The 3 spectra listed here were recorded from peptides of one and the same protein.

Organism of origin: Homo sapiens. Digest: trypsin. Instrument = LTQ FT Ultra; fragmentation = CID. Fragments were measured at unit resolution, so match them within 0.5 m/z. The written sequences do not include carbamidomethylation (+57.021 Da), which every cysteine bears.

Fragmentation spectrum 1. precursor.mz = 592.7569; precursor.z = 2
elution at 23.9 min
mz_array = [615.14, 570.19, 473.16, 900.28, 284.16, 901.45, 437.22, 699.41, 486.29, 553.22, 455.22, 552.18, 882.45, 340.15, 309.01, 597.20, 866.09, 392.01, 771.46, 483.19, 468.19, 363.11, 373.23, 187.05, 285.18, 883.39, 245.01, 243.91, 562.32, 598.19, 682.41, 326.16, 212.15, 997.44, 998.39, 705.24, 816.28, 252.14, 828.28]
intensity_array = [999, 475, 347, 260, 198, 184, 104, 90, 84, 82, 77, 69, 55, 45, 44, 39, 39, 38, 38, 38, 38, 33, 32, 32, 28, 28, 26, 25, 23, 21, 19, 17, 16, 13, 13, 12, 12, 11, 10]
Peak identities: 473.16 [y5], 570.19 [y6 +P], 699.41 [y7 +E], 486.29 [b4], 615.14 [b5 +E], 243.91 [y2-H2O], 245.01 [y2-NH3], 455.22 [y5-H2O], 552.18 [y6-H2O], 553.22 [y6-NH3], 340.15 [b3-NH3], 468.19 [b4-H2O], 597.20 [b5-H2O]
Best match: LNEEEPPGGQD, probability 0.99

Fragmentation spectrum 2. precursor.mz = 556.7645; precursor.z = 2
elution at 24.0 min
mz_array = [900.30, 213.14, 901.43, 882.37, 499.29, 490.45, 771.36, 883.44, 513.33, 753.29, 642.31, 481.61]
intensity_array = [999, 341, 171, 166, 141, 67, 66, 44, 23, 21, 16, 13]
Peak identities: 213.14 [y2 +PP], 513.33 [b4], 642.31 [b5 +E], 771.36 [b6 +E], 900.30 [b7 +E], 499.29 [b8²⁺ +P], 753.29 [b6-H2O], 882.37 [b7-H2O], 490.45 [b8-H2O²⁺], 901.43 [b7 isotope]
Best match: ERLNEEEPP, probability 0.99

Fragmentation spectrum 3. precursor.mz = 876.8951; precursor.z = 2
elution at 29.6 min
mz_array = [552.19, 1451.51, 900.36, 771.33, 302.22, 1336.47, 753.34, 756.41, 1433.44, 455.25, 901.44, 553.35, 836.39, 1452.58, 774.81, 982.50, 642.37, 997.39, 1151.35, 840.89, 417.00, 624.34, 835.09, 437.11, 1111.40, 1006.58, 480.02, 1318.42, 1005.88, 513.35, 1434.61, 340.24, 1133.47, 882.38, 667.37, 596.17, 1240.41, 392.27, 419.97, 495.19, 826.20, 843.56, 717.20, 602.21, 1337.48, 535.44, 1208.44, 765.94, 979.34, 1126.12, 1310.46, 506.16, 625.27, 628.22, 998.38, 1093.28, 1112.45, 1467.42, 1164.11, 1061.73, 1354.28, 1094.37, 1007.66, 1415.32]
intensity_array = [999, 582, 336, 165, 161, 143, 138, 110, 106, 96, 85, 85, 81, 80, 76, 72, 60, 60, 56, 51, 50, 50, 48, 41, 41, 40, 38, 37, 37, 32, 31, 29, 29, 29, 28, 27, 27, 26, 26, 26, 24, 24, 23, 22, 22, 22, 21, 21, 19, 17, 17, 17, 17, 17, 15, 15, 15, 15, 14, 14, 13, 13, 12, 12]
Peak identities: 302.22 [y2 +PW], 417.00 [y3 +D], 602.21 [y5 +GQ], 756.41 [y7 +PG], 982.50 [y9 +EP], 1111.40 [y10 +E], 1240.41 [y11 +E], 513.35 [b4], 642.37 [b5 +E], 771.33 [b6 +E], 900.36 [b7 +E], 997.39 [b8 +P], 1151.35 [b10 +PG], 1208.44 [b11 +G], 1336.47 [b12 +Q], 1451.51 [b13 +D], 836.39 [y8-NH3], 495.19 [b4-H2O], 624.34 [b5-H2O], 753.34 [b6-H2O], 882.38 [b7-H2O], 1133.47 [b10-H2O], 1318.42 [b12-H2O], 1433.44 [b13-H2O], 901.44 [b7 isotope], 998.38 [b8 isotope], 1112.45 [y10 isotope], 1452.58 [b13 isotope]
Best match: ERLNEEEPPGGQDPW, probability 0.99

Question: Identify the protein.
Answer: E3 ubiquitin-protein ligase RNF26 (RNF26, Q9BY78).

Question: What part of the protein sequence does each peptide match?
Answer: ERLNEEEPP (354-362), ERLNEEEPPGGQDPW (354-368), LNEEEPPGGQD (356-366).

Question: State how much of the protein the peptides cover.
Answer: The coverage comes to 15 of 433 residues, or 3%.